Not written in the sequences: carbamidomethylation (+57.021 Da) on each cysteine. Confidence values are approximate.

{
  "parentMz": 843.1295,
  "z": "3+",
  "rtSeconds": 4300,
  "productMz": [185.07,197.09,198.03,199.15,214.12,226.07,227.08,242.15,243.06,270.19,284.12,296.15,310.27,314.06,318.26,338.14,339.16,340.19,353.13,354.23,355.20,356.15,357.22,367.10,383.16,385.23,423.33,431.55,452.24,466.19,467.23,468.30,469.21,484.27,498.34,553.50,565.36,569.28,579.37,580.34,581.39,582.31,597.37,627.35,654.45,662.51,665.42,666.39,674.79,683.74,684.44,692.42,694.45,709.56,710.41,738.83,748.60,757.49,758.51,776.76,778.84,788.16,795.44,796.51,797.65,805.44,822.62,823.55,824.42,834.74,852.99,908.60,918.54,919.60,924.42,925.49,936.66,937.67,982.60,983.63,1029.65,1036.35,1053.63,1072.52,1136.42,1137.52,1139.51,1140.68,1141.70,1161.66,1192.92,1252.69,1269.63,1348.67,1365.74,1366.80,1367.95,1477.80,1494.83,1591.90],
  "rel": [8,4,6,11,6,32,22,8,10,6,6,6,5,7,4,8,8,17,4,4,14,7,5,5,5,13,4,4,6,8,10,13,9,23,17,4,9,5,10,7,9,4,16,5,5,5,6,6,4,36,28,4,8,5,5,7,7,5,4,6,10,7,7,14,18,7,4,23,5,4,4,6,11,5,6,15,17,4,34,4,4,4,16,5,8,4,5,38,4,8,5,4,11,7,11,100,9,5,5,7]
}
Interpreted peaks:
* 1366.80 = y12
* 1140.68 = y10
* 683.74 = y12^2
* 982.60 = y8
* 684.44 = y5
* 823.55 = b7
* 484.27 = b4
* 797.65 = y6
* 936.66 = b8
* 498.34 = y4
* 597.37 = b5
* 1053.63 = y9
* 925.49 = y7
* 355.20 = b3
* 796.51 = y14^2
* 385.23 = y3
* 918.54 = b8-H2O
* 1269.63 = y11
* 467.23 = b4-NH3
* 579.37 = b5-H2O
* 1367.95 = y12 13C
* 581.39 = b10^2
* 466.19 = b4-H2O
* 1161.66 = b10
* 185.07 = y1
* 694.45 = b6
* 242.15 = b2
* 1591.90 = y14
* 805.44 = b7-H2O
* 795.44 = a7
* 214.12 = a2
* 1494.83 = y13
* 1477.80 = y13-NH3
* 824.42 = b7 13C
* 983.63 = y8 13C
* 937.67 = b8 13C
* 852.99 = y15^2
* 1252.69 = y11-NH3
* 1141.70 = y10 13C
Leading candidate: QLIELPELPQPESAGQLWLTVR[+10.0083]
Probability correct: 99%
Modifications: a heavy SILAC label on R22; Molecular formula: C109[13C]6H185N25[15N]4O34; Monoisotopic mass: 2526.3721 Da; Explained intensity: 58%; Bond coverage: 19 of 21; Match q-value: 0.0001; Neutral mass: 2526.367 Da

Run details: Species: Homo sapiens. Conditions of this sample: strain: HEK293 Flp-In T-REx; material: whole cell lysate; medium: SILAC DMEM high glucose with 10% dialyzed FBS; time: 72 h after siRNA transfection; silac mix: TRABD siRNA versus non-targeting siRNA. The digestion used trypsin. The peptide ions were fragmented by HCD; the mass spectrometer was Orbitrap Ascend. Fragments were measured at unit resolution, so match them within 0.5 m/z.